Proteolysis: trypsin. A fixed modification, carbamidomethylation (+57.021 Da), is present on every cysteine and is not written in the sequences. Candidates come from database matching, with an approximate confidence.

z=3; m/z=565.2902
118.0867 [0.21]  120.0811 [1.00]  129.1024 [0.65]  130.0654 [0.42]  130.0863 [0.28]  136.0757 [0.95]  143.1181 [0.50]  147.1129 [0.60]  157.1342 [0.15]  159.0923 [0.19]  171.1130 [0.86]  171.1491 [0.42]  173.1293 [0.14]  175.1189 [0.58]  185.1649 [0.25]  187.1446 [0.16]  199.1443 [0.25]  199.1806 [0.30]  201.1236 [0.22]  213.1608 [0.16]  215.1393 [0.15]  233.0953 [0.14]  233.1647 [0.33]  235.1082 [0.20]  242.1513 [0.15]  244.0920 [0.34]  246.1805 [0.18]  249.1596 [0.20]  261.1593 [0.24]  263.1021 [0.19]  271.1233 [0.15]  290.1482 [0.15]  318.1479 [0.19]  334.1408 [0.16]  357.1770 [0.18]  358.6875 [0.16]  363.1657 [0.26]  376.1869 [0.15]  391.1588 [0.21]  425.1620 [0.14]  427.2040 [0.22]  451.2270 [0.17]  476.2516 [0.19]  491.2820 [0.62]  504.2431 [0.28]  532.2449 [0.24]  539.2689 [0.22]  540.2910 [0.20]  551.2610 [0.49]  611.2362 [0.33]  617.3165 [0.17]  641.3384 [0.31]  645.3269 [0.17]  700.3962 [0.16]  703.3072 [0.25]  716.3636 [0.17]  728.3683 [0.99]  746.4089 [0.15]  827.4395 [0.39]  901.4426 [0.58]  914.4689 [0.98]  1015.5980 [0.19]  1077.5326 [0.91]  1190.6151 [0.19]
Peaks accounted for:
175.1189 y1+
290.1482 y2+
427.2040 y3+
540.2910 y4+
641.3384 y5+
728.3683 y6+
827.4395 y7+
914.4689 y8+
1077.5326 y9+
539.2689 y9++
1190.6151 y10+
171.1130 b2+
242.1513 b3+
357.1770 b4+
504.2431 b5+
143.1181 a2+
476.2516 a5+
187.1446 int(TL-CO)
215.1393 int(TL)
233.1647 int(FL-CO)
235.1082 int(DF-CO)
244.0920 int(GAD)
261.1593 int(FL)
263.1021 int(DF)
334.1408 int(ADF)
376.1869 int(DFL)
391.1588 int(GADF)
120.0811 immonium F
136.0757 immonium Y
Call: IGADFLYSVSTLHDR
Conf.: 99%
Mods: none
Formula: C76H116N20O24
Calculated mass: 1692.8471 Da
Precursor error: +1.0 ppm
Bond coverage: 13 of 14
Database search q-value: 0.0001
Neutral mass: 1692.849 Da
Stretches of unproven order: I1-G2